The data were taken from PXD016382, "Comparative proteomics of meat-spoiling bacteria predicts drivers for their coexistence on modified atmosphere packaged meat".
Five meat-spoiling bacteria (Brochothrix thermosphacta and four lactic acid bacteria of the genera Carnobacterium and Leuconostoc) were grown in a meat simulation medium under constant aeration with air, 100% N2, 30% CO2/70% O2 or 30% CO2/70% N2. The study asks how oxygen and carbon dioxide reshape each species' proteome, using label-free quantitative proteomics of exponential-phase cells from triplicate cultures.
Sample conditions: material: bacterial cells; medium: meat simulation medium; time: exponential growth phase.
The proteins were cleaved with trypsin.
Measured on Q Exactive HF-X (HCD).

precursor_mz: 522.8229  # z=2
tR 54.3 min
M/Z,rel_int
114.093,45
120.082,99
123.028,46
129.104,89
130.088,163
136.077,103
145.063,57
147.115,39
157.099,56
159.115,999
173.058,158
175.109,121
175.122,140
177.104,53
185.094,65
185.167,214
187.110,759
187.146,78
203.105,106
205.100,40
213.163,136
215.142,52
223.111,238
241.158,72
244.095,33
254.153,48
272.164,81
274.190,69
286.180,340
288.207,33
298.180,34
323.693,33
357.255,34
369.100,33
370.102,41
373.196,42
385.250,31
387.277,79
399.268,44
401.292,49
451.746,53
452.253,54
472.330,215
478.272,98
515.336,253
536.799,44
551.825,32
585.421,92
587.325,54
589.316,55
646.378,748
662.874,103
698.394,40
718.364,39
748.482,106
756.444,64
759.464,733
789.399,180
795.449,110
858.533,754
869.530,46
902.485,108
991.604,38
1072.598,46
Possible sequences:
#1 SVVLMQLVR	0.99
Modifications: none; Formula: C46H85N13O12S; Calculated mass: 1043.6161 Da; Mass error: +14.5 ppm; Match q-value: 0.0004; Neutral mass: 1043.631 Da
Explained peaks: 159.115 a2, 175.122 y1, 185.167 internal VL-CO, 187.110 b2, 213.163 internal VL, 274.190 y2, 286.180 b3, 323.693 y5++, 373.196 internal LMQ, 387.277 y3, 399.268 b4, 515.336 y4, 646.378 y5, 759.464 y6, 858.533 y7
Likely co-fragmented peptide: DGAGFEDKYIALLR, charge 3, m/z 523.28; its peaks: 173.058 b2, 244.095 b3, 288.207 y2, 401.292 y3, 472.330 y4, 748.482 y6, 991.604 y8